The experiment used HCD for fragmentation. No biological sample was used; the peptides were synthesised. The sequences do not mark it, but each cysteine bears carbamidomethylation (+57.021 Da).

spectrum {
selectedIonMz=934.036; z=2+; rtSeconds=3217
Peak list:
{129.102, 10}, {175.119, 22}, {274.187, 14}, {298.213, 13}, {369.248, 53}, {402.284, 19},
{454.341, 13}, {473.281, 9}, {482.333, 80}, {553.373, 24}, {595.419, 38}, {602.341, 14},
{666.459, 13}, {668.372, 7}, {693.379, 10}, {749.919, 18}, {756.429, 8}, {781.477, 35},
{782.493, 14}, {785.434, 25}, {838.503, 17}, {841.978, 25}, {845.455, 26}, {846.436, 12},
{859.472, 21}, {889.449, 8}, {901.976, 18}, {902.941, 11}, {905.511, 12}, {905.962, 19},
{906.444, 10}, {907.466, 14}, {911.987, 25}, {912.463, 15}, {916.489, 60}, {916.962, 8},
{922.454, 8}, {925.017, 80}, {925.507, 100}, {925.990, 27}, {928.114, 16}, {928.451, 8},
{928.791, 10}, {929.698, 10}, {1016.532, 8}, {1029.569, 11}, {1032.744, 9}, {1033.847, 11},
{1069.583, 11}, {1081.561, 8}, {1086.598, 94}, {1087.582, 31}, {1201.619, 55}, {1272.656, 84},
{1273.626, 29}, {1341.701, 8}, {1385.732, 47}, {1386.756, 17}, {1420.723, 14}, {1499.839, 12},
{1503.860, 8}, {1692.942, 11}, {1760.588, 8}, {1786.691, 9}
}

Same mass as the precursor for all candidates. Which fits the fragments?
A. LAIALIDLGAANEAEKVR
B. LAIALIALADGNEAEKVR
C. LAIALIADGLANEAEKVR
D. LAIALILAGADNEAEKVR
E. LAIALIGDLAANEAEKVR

C.

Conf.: 0.99
Marked peaks: 175.12 y1; 274.19 y2; 402.28 y3; 845.46 y7; 916.49 y8; 1029.57 y9; 1086.60 y10; 1201.62 y11; 1272.66 y12; 1385.73 y13; 693.38 y13++; 749.92 y14++; 785.43 y15++; 841.98 y16++; 298.21 b3; 369.25 b4; 482.33 b5; 595.42 b6; 666.46 b7; 781.48 b8; 838.50 b9; 1692.94 b17; 1069.58 y10-NH3; 454.34 a5; 925.02 precursor-H2O++; 925.51 precursor-NH3++